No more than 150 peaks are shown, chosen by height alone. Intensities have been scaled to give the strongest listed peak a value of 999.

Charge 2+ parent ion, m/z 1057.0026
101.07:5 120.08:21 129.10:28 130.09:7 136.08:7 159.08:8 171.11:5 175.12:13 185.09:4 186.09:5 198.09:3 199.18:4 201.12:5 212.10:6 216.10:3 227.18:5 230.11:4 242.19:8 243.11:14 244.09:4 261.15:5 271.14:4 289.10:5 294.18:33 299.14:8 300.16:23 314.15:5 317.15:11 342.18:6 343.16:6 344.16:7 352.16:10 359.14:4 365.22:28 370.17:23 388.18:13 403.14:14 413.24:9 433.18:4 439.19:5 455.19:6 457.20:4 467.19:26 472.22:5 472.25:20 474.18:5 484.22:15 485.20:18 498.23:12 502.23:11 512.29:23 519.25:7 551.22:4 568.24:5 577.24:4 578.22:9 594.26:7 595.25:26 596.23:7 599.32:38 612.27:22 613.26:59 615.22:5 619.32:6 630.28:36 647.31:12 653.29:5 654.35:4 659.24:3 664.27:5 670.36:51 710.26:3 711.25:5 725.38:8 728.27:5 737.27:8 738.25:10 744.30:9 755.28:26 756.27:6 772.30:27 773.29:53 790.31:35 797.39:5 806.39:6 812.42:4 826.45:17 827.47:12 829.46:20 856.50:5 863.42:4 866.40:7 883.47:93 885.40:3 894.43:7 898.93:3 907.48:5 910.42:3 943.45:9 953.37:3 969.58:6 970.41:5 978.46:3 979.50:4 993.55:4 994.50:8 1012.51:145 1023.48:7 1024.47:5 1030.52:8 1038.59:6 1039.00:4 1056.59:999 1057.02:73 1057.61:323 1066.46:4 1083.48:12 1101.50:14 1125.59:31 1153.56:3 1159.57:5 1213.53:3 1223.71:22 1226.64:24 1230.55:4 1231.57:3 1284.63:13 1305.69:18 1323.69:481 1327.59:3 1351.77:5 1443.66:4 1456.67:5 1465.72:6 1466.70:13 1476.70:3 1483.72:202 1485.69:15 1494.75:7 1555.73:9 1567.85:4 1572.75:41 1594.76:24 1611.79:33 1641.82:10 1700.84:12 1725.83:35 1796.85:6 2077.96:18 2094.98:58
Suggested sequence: GTGTANQC[Carbamidomethyl]PTIEGGVASFAFK
Match probability: 0.99
Lower-ranked matches: none in contention
Modifications: carbamidomethylation on C8 | Elemental formula: C91H141N25O31S | Error: -1.9 ppm | Explained intensity: 47% | Bond coverage: 17 of 20
Matched peaks: 294.18 -> y(2), 365.22 -> y(3), 512.29 -> y(4), 599.32 -> y(5), 670.36 -> y(6), 826.45 -> y(8), 883.47 -> y(9), 1012.51 -> y(10), 1125.59 -> y(11), 1226.64 -> y(12), 1323.69 -> y(13), 1483.72 -> y(14), 1611.79 -> y(15), 806.39 -> y(15) 2+, 1725.83 -> y(16), 863.42 -> y(16) 2+, 1796.85 -> y(17), 898.93 -> y(17) 2+, 159.08 -> b(2), 216.10 -> b(3), 317.15 -> b(4), 388.18 -> b(5), 502.23 -> b(6), 630.28 -> b(7), 790.31 -> b(8), 1101.50 -> b(11), 1230.55 -> b(12), 1443.66 -> b(15), 129.10 -> y(1)-H2O, 130.09 -> y(1)-NH3, 994.50 -> y(10)-H2O, 1305.69 -> y(13)-H2O, 1465.72 -> y(14)-H2O, 1466.70 -> y(14)-NH3, 1594.76 -> y(15)-NH3, 797.39 -> y(15)-H2O 2+, 198.09 -> b(3)-H2O, 299.14 -> b(4)-H2O, 370.17 -> b(5)-H2O, 484.22 -> b(6)-H2O, 485.20 -> b(6)-NH3, 612.27 -> b(7)-H2O, 613.26 -> b(7)-NH3, 772.30 -> b(8)-H2O, 773.29 -> b(8)-NH3, 970.41 -> b(10)-H2O, 1083.48 -> b(11)-H2O, 171.11 -> int. VA, 186.09 -> int. AN, 212.10 -> int. GTA-H2O, 230.11 -> int. GTA, 243.11 -> int. NQ, 244.09 -> int. EGG, 289.10 -> int. QC[Carbamidomethyl], 300.16 -> int. IEG, 314.15 -> int. ANQ, 343.16 -> int. EGGV, 344.16 -> int. GTAN, 359.14 -> int. C[Carbamidomethyl]PT, 403.14 -> int. NQC[Carbamidomethyl], 474.18 -> int. ANQC[Carbamidomethyl], 101.07 -> imm. Q, 120.08 -> imm. F

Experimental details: This sample is of Nicotiana benthamiana origin. Sample details: material: leaf nuclear fractions and isolated Cajal bodies; extract: fluorescence-activated sorted nuclei and particles, crosslink reversed; method: label-free, Orbitrap Exploris 480, top20 HCD; pooled peak list. Proteins were proteolysed with trypsin. Where isotope peaks gave a fragment's charge, it was converted to its singly charged m/z.